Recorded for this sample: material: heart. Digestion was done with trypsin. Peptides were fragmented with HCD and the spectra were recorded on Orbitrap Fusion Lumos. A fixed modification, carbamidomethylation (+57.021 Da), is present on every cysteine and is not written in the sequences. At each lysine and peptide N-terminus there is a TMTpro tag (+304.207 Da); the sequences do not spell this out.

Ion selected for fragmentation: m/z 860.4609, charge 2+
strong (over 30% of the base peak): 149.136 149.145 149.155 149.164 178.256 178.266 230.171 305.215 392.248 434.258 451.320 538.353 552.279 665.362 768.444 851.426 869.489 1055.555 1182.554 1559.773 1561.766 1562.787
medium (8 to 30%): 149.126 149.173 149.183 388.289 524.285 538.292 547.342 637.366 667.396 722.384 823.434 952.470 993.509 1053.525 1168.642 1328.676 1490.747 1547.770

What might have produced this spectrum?
SCLGETTESK
Chance of being right: 0.99

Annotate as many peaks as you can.
305.22 (intact tag) | 392.25 (b1) | 451.32 (y1) | 524.29 (a2) | 538.35 (y2) | 552.28 (b2) | 637.37 (a3) | 665.36 (b3) | 667.40 (y3) | 722.38 (b4) | 768.44 (y4) | 823.43 (a5) | 851.43 (b5) | 869.49 (y5) | 952.47 (b6) | 1053.53 (b7) | 1055.56 (y7) | 1168.64 (y8) | 1182.55 (b8) | 1328.68 (y9)

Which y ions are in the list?
y1, y2, y3, y4, y5, y7, y8 and y9.

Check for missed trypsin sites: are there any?
Count: 0.

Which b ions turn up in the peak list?
b1, b2, b3, b4, b5, b6, b7 and b8.

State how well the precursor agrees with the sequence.
Error in ppm: +3.9 (calculated m/z 860.4576).